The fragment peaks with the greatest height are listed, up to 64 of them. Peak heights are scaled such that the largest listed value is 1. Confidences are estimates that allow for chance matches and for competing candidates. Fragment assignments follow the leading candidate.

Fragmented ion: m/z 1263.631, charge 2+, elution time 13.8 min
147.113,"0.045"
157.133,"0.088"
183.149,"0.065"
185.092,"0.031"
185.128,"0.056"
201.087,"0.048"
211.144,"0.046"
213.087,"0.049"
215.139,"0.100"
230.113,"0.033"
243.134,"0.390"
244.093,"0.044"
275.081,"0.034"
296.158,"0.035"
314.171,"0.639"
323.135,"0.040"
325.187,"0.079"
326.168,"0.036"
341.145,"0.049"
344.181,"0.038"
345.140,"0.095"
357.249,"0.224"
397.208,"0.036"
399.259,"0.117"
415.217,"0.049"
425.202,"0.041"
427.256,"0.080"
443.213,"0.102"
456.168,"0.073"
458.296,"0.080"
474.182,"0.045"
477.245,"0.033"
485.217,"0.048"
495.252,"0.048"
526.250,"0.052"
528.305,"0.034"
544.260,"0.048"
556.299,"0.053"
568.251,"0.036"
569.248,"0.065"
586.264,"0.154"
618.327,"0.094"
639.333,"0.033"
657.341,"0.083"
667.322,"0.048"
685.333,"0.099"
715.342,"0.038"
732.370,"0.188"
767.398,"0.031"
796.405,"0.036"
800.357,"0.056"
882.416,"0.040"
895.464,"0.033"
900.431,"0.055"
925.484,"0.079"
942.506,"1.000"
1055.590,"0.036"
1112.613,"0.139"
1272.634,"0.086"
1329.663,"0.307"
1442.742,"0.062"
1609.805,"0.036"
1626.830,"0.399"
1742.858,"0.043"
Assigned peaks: 147.113 (y1), 157.133 (internal-AI-CO), 183.149 (internal-LP-CO), 185.092 (internal-PS), 185.128 (internal-AI), 201.087 (internal-EA), 211.144 (internal-LP), 213.087 (internal-DP), 215.139 (a2), 230.113 (internal-TQ), 243.134 (b2), 244.093 (internal-QD), 275.081 (internal-NC[+57.0215]), 296.158 (b3-H2O), 314.171 (b3), 325.187 (internal-PLN), 326.168 (internal-IET-H2O), 341.145 (internal-QDP), 344.181 (internal-IET), 345.140 (internal-TQD), 357.249 (y3), 399.259 (a4), 415.217 (internal-AIET), 427.256 (b4), 443.213 (internal-EAIE), 458.296 (y4), 474.182 (internal-ETQD), 485.217 (internal-PLNC[+57.0215]), 528.305 (a5), 556.299 (b5), 586.264 (internal-PLNC[+57.0215]T), 618.327 (y5), 639.333 (b6-H2O), 657.341 (b6), 715.342 (y6-NH3), 732.370 (y6), 767.398 (b7-H2O), 882.416 (b8-H2O), 900.431 (b8), 925.484 (y8-NH3), 942.506 (y8), 1055.590 (y9), 1112.613 (y10), 1272.634 (y11), 1329.663 (y12), 1442.742 (y13), 1609.805 (y15-NH3), 1626.830 (y15)
Proposed peptide: LEAIETQDPSLGC[+57.0215]GLPLNC[+57.0215]TPIK
Probability correct: 0.99
Calculated monoisotopic mass: 2525.2506 Da
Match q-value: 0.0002

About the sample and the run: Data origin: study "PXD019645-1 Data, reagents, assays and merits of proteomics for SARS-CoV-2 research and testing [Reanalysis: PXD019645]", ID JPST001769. Cleaved with trypsin. Measurements were performed with Orbitrap Fusion Lumos as the instrument.